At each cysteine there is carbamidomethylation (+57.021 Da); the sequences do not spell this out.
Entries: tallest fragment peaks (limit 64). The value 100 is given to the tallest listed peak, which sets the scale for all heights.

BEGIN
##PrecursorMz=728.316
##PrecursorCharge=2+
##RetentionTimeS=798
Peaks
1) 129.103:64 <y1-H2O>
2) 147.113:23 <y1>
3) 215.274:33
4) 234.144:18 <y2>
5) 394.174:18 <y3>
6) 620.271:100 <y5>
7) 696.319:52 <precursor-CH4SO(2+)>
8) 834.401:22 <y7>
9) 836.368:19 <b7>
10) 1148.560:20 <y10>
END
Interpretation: CM[Oxidation]ADKTLPECSK [high]
Theoretical neutral mass: 1454.6204 Da | Neutral mass: 1454.617 Da

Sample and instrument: This sample is of Homo sapiens origin. Plasma proteomics of biologic-naive axial spondyloarthritis patients before and during treatment with the TNF inhibitor adalimumab, sampled at baseline, day 3-5, week 2 and week 14. Patients were classified as responders or non-responders by ASAS20 at week 14 to find markers of treatment effect and response. The sample: material: depleted plasma; treatment: adalimumab; clinical group: axial spondyloarthritis, responder. The digest was prepared with trypsin. Note that the instrument was Q Exactive HF.